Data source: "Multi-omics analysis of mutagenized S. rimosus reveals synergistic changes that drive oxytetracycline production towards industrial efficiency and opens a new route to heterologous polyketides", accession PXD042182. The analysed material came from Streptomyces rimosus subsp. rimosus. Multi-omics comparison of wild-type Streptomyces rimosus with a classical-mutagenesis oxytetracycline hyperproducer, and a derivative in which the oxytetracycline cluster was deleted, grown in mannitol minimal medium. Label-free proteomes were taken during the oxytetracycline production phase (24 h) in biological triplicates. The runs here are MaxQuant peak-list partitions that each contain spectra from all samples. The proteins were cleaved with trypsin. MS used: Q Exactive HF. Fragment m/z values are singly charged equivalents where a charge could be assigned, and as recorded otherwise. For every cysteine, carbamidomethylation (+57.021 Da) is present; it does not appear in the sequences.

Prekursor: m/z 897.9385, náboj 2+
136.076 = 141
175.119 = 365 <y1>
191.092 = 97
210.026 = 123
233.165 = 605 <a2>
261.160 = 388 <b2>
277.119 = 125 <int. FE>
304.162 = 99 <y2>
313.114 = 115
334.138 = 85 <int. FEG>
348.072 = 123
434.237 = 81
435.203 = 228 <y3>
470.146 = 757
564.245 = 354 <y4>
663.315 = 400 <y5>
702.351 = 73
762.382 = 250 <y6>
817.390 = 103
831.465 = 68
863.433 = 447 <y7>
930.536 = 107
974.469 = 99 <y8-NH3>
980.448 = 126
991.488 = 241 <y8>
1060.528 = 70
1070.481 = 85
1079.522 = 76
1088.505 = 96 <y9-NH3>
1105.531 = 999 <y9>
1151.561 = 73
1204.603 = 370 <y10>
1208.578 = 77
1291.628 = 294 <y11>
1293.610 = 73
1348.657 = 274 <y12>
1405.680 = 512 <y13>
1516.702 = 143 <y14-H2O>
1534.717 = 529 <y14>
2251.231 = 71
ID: IFEGGSVNQTVVEMER (confidence 99%)
Formula: C76H123N21O27S; Calculated mass: 1793.8618 Da; Precursor error: +0.4 ppm; Matched intensity: 74%; Cleavages seen: 14 of 15; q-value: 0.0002; Organism: Streptomyces rimosus